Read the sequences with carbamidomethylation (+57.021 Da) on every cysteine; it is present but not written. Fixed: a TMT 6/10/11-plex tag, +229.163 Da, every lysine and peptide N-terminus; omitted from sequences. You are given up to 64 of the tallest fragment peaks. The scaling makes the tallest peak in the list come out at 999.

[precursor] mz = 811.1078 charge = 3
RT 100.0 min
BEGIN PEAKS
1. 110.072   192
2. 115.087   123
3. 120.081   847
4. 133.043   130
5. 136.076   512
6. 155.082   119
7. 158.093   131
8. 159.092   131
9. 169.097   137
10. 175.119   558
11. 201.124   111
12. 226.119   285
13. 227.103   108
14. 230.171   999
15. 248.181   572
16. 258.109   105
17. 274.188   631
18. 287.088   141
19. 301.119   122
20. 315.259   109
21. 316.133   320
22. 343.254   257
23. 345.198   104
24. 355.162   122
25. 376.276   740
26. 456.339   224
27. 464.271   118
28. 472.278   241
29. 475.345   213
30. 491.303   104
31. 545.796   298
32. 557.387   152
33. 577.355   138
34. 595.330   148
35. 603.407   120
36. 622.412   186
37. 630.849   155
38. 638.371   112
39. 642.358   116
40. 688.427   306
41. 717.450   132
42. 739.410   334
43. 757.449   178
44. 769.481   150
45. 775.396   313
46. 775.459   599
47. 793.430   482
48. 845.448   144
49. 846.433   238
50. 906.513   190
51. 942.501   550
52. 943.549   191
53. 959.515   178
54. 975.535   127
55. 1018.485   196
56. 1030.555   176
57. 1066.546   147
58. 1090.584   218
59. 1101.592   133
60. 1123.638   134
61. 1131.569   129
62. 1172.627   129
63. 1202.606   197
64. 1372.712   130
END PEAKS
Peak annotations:
376.276	y1
475.345	y2
622.412	y3
769.481	y4
1123.638	y7
464.271	b2
577.355	b3
793.430	b5
906.513	b6
1066.546	b7
355.162	EPQ internal
120.081	immonium F
133.043	immonium C(cam)
136.076	immonium Y
230.171	intact tag
Proposed sequence: YALTDLCLEPQEFFVK [secure, 99%]
Modified residues: only the fixed ones
Share of listed intensity explained: 33%
Cleavages seen: 10 of 15
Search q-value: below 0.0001
Protein match: Photosystem II extrinsic protein O (psbO, P11472)
Taxon: Synechococcus elongatus
Residues the ladder does not order: Y1-A2, T4-D5, L8-E9, P10-E12

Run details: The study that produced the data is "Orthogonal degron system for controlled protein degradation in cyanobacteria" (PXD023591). Taxonomy: Synechococcus elongatus PCC 7942 = FACHB-805. Recorded for this sample: strain: PCC 7942; method: TMT labelling, nanoLC-MS/MS Q Exactive HF-X, HCD DDA; mixed conditions: uninduced, 2 h induced, 4 h induced degron system (3 replicates each). Digested with trypsin.